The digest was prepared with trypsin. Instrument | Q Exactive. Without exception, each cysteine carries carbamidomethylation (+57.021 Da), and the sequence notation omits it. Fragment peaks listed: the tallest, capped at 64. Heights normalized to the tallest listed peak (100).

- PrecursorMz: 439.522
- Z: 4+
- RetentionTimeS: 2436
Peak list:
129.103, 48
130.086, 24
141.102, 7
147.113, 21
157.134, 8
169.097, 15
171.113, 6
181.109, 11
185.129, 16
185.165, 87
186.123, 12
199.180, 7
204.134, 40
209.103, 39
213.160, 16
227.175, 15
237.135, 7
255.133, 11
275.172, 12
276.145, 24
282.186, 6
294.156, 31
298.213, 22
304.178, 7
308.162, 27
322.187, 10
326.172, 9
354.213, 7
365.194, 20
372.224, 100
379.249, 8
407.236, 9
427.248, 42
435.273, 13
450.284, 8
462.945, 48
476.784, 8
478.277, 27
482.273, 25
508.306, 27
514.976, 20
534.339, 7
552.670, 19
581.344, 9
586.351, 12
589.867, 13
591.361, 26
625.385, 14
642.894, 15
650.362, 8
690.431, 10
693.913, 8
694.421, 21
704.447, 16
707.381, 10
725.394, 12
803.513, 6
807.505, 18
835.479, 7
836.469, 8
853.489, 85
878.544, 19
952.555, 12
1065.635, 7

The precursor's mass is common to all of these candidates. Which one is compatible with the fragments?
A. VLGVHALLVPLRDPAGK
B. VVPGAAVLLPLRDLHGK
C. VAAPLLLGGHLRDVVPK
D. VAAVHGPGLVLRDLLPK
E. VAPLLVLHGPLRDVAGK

The answer is VLGVHALLVPLRDPAGK, option A. Compare the matched b and y ions: 18 for A, 4 for B, 4 for C, 4 for D and 5 for E.

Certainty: very strong
Ion assignments: 129.10 -> y1-H2O | 130.09 -> y1-NH3 | 141.10 -> int(PA-CO) | 147.11 -> y1 | 157.13 -> int(AL-CO) | 169.10 -> int(PA) | 171.11 -> int(LG) | 181.11 -> int(HA-CO) | 185.13 -> int(AL) | 185.17 -> a2 | 186.12 -> y2-H2O | 199.18 -> int(LL-CO) | 204.13 -> y2 | 209.10 -> int(HA) | 213.16 -> b2 | 227.18 -> int(LL) | 237.14 -> int(VH) | 275.17 -> y3 | 294.16 -> int(GVH) | 298.21 -> int(ALL) | 322.19 -> int(HAL) | 354.21 -> y4-H2O | 365.19 -> int(GVHA) | 372.22 -> y4 | 427.25 -> y8 2+ | 435.27 -> int(HALL) | 462.95 -> y13 3+ | 476.78 -> y9 2+ | 482.27 -> int(PLRD) | 514.98 -> y15 3+ | 552.67 -> y16 3+ | 589.87 -> y11 2+ | 625.39 -> y12 2+ | 650.36 -> int(PLRDPA) | 690.43 -> b7 | 693.91 -> y13 2+ | 803.51 -> b8 | 835.48 -> y8-H2O | 836.47 -> y8-NH3 | 853.49 -> y8 | 952.56 -> y9 | 1065.64 -> y10